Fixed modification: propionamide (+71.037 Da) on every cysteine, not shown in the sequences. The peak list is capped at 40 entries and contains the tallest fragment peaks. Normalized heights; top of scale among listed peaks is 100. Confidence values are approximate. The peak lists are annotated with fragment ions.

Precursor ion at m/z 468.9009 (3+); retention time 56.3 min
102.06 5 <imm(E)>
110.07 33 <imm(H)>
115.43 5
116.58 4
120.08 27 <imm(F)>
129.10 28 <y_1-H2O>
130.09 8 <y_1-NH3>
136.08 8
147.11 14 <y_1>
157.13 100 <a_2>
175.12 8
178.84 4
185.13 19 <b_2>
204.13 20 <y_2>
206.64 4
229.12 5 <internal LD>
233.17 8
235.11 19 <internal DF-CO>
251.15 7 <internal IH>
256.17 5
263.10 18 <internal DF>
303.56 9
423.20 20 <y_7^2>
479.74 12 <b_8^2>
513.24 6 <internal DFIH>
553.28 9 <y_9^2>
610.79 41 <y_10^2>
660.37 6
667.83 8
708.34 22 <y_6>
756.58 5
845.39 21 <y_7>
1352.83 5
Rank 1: ALDFIHNFNEGK
Probability correct: 0.99
PTMs: none
Monoisotopic mass: 1403.6834 Da
Error: -1.8 ppm
Bonds covered: 7 of 11
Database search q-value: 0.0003
Species: Bos taurus
Precursor neutral mass: 1403.681 Da
Specificity: one end was not made by the enzyme

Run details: The sample comes from Bos taurus. The sample: strain: German Holstein; material: kidney cortex and medulla; medium: total mixed ration, 15% crude protein. The sample was digested using trypsin. The spectra were recorded on Q Exactive HF.